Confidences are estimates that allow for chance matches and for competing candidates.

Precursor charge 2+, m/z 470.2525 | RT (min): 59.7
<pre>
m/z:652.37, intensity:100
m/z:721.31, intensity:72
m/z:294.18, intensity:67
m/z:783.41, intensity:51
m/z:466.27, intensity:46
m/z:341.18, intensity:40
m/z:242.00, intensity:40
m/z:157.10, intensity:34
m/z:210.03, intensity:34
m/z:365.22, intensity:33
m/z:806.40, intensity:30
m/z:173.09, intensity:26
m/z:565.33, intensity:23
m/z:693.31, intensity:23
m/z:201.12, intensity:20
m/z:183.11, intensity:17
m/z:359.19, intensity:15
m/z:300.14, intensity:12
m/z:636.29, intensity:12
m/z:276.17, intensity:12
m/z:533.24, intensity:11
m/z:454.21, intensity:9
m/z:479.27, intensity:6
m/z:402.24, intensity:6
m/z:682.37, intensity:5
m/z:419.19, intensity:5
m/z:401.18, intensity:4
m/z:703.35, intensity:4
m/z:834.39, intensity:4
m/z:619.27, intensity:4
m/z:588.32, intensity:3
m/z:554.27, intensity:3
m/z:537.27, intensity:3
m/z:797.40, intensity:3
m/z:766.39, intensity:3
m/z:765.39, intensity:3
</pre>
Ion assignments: y_2 +FK 294.18 | y_3 +A 365.22 | y_4 +T 466.27 | y_5 +V 565.33 | y_6 +S 652.37 | y_7 +M 783.41 | b_2 +GV 157.10 | y_2-18 276.17 | y_7-18 765.39 | internal TA 173.09 | internal VT-18 183.11 | internal VT 201.12 | internal SVTA 359.19 | internal MSVT 419.19
Rank 1: GVMSVTAFK
Posterior probability: 99%
Alternative assignments: none close
Elemental formula: C42H70N10O12S
Bonds covered: 6 of 8
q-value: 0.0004
Precursor neutral mass: 938.490 Da
Peptide ends: one end was not made by the enzyme

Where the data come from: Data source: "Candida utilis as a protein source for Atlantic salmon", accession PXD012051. The sample was obtained from Salmo salar. Sample details: material: blood plasma. enzyme=trypsin. The instrument was Q Exactive.